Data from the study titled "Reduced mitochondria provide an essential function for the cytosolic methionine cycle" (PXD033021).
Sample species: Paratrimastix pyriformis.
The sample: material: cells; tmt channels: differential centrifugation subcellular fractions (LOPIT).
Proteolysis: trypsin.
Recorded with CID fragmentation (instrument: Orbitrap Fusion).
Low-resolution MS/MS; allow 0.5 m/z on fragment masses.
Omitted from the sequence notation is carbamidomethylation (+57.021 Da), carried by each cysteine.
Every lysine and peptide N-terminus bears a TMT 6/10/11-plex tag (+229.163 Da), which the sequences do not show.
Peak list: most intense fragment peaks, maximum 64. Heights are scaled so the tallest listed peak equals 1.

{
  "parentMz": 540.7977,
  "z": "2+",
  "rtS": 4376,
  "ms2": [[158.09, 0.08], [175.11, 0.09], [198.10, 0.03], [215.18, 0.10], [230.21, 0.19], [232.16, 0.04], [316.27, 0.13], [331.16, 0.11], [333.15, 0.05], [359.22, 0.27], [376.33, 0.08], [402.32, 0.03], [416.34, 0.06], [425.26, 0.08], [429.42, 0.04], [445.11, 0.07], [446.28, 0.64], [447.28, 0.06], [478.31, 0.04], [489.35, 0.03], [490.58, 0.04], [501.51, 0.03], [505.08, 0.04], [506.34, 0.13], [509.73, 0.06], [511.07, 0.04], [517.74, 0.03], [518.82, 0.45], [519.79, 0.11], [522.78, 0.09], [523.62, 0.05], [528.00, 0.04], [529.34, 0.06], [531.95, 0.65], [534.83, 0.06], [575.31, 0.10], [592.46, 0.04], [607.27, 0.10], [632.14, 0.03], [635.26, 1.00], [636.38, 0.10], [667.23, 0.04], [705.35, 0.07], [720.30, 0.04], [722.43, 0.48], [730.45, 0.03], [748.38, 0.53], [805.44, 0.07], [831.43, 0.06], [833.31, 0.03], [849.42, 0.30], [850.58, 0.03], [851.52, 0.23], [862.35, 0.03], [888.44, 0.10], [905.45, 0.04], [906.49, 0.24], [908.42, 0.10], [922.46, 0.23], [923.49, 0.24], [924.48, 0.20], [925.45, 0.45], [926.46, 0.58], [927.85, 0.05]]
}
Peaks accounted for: 175.11 (y1+ +R), 232.16 (y2+ +G), 333.15 (y3+ +T), 446.28 (y4+ +I), 575.31 (y5+ +E), 722.43 (y6+ +F), 359.22 (b1+ +Q(deam)), 506.34 (b2+ +F), 635.26 (b3+ +E), 748.38 (b4+ +I), 849.42 (b5+ +T), 906.49 (b6+ +G), 158.09 (y1-NH3+), 316.27 (y3-NH3+), 705.35 (y6-NH3+), 489.35 (b2-NH3+), 730.45 (b4-H2O+), 831.43 (b5-H2O+), 888.44 (b6-H2O+), 331.16 (a1+), 478.31 (a2+), 607.27 (a3+), 531.95 (precursor-H2O++), 447.28 (y4+ 13C), 636.38 (b3+ 13C), 850.58 (b5+ 13C)
Candidate: Q(deam)FEITGR (prob. 99%)
Mods: deamidation on Q1
Calculated mass: 1079.5814 Da
Precursor error: -0.5 ppm
Bonds covered: 6 of 6
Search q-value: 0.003
From protein: 60S ribosomal protein L18a (PAPYR_6973, A0ABQ8UL49)
Protein positions: 4-10
Neutral mass: 1079.581 Da
Stretches of unproven order: none